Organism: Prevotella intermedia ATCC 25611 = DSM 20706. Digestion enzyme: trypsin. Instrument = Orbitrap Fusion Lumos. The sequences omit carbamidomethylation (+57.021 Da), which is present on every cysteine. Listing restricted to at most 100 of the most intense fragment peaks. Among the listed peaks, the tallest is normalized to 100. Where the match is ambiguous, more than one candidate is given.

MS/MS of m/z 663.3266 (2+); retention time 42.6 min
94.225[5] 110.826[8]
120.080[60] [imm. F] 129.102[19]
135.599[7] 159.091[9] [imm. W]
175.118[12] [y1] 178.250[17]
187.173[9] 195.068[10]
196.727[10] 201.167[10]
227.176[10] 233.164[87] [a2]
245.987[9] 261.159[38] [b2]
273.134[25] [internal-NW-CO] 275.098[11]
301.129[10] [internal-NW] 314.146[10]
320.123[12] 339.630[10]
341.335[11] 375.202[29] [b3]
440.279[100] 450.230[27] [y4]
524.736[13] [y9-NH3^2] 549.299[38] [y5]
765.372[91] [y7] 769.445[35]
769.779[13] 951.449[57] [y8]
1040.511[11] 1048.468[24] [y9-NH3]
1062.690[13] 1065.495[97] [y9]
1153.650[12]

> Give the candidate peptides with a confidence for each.
FLNWTDVSTSR (near certain, 99%)

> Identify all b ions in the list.
b2 and b3.

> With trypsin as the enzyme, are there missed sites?
None.

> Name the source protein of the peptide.
GtrA family protein (CTM50_07245, A0A2D3NBR3), residues 326 to 336; it is shared, with other genes numbering 13.

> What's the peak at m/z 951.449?
m/z 951.449 is due to y8, that is, the last 8 residues (WTDVSTSR), charge 1+.